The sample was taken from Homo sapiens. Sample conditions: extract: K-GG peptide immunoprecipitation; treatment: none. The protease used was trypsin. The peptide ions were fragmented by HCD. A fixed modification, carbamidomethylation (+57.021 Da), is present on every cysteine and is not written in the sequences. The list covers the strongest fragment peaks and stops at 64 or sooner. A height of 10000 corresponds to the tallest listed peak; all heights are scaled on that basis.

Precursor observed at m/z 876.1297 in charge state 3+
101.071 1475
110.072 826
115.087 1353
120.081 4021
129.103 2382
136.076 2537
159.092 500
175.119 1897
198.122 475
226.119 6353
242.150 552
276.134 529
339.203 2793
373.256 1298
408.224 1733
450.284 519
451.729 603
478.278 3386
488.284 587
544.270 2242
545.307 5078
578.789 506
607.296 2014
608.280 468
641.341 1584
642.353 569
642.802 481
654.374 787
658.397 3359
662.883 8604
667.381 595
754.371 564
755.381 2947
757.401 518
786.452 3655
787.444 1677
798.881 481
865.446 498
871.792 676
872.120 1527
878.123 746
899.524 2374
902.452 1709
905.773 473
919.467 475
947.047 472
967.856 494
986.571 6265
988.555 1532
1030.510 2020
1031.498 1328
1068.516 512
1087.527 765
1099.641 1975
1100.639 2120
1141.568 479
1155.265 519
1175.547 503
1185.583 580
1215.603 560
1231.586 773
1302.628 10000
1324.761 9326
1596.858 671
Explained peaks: immonium Q 101.071 | immonium H 110.072 | immonium F 120.081 | immonium Y 136.076 | y1 175.119 | int PQ-CO 198.122 | int PQ 226.119 | int QL 242.150 | int FQ 276.134 | int PQL 339.203 | y3 373.256 | a5 450.284 | b8 2+ 451.729 | b5 478.278 | y4 488.284 | b10 2+ 544.270 | y5 545.307 | b11-H2O 2+ 578.789 | b12-H2O 2+ 607.296 | b6 641.341 | b13-H2O 2+ 642.802 | y12-NH3 2+ 654.374 | y6 658.397 | y12 2+ 662.883 | int PQLSLQ 667.381 | b7 755.381 | y7 786.452 | y8 899.524 | b8 902.452 | y9 986.571 | b9 1030.510 | b10 1087.527 | y10 1099.641 | y10 13C 1100.639 | b12 1231.586 | b13 1302.628 | y12 1324.761 | y16 1596.858
ID: HGVAIYNFQGSGAPQLSLQIGDVVR
Conf.: confident
Theoretical neutral mass: 2625.3663 Da
Mass error: +0.4 ppm
Explained intensity: 82%
Bond coverage: 17 of 24
Observed mass: 2625.367 Da
Residues whose order the peaks leave open: H1-I5, S11-G12, P14-Q15